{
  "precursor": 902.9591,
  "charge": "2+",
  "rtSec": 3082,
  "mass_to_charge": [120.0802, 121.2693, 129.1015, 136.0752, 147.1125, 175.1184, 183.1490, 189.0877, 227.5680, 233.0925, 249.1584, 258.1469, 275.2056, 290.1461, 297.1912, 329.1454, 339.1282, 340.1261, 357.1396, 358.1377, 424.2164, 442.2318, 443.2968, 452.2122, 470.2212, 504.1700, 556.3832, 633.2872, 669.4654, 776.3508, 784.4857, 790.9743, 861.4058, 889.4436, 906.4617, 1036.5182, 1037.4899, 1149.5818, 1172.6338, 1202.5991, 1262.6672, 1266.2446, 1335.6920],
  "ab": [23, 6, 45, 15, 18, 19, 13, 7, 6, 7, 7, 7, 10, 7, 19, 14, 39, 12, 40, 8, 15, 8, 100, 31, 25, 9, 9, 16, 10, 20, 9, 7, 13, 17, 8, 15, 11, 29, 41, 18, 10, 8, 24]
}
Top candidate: [Gln->pyro-Glu]-QTGSLYSDWDLLPAKK
Estimated confidence: almost certain, 99%
Formula: C83H125N19O26
Monoisotopic mass: 1803.9043 Da
Share of listed intensity explained: 62%
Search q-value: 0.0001
Precursor neutral mass: 1803.904 Da
Residues the ladder does not order: Q1-S4, S7-W9, P13-A14
Identified fragments: y1 = 147.11, y2 = 275.21, y4 = 443.30, y5 = 556.38, y6 = 669.47, y7 = 784.49, y10 = 1172.63, y11 = 1335.69, b4 = 357.14, b5 = 470.22, b6 = 633.29, y1-H2O = 129.10, b4-H2O = 339.13, b5-H2O = 452.21, a4 = 329.15, a5 = 442.23, PAK internal = 297.19, SDWD internal = 504.17, imm Y = 136.08

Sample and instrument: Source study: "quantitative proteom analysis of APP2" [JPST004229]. Organism(s): Arabidopsis thaliana. The protein sample was treated with trypsin for digestion. Mass spectrometer Orbitrap Exploris 480, fragmentation HCD.